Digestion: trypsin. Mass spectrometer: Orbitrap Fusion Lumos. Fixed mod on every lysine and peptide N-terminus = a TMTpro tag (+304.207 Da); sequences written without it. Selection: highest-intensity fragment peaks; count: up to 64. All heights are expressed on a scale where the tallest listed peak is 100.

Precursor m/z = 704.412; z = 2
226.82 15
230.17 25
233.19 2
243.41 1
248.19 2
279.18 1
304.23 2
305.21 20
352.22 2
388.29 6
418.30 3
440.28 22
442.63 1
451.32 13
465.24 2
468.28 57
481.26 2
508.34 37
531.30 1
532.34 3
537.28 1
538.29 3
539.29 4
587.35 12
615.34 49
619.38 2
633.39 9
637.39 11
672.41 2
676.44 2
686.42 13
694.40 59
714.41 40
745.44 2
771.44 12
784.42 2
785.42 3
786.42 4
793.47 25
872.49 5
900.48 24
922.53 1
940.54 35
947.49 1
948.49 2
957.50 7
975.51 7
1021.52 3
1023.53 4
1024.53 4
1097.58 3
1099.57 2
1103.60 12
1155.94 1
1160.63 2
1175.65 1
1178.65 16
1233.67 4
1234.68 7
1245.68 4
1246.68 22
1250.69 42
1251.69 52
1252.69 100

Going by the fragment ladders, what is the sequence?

The precursor ion (m/z 704.412, charge 2+) has a neutral mass of 1406.809 Da.

y ions read from the C-terminal end; the starting point is water plus a proton (19.018):
y1 451.32: +432.30 = K(+304.21)
y2 508.34: +57.02 = G
y3 637.39: +129.05 = E
y4 694.40: +57.01 = G
y5 793.47: +99.07 = V
y6 940.54: +147.07 = F
Going from the last y ion to the whole peptide (MH+): 467.28 = Y with the terminal +304.21

b-ion ladder, read starting at the N-terminus, from a single proton (1.007):
b1 468.28: +467.27 = Y with the terminal +304.21
b2 615.34: +147.06 = F
b3 714.41: +99.07 = V
b4 771.44: +57.03 = G
b5 900.48: +129.04 = E
b6 957.50: +57.02 = G
End of the b ladder to MH+ - H2O: 432.31 = K(+304.21)

Record: peptide YFVGEGK, matched; mass 1406.805 Da, calculated.

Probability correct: 0.99
Peak annotations:
451.32  y1
508.34  y2
637.39  y3
694.40  y4
793.47  y5
940.54  y6
468.28  b1
615.34  b2
714.41  b3
771.44  b4
900.48  b5
957.50  b6
619.38  y3-H2O
922.53  y6-H2O
440.28  a1
587.35  a2
686.42  a3
872.49  a5
305.21  intact tag